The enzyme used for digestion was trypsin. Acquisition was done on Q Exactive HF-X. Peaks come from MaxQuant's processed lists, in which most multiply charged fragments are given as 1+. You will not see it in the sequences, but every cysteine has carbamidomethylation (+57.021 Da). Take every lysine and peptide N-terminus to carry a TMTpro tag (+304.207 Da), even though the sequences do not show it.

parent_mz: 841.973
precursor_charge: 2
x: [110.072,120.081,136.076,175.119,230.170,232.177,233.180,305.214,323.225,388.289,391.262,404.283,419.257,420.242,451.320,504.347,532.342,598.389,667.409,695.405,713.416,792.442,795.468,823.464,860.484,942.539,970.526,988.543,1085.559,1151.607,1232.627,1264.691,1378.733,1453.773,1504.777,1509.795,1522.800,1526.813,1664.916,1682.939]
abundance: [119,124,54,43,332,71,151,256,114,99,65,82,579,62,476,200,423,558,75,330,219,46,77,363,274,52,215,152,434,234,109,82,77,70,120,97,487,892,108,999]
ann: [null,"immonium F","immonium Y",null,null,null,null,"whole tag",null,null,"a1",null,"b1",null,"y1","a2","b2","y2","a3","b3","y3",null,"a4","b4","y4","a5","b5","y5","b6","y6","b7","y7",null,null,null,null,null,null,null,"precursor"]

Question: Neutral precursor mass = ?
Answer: The value is 1681.931 Da, the product of (m/z − 1.00728) and 2.

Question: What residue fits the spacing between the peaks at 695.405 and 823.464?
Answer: The peaks are 128.059 apart, matching glutamine (Q) with residue mass 128.059.

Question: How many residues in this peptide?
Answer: A total of 8 residues.

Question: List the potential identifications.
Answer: NIYQFDFK, 99%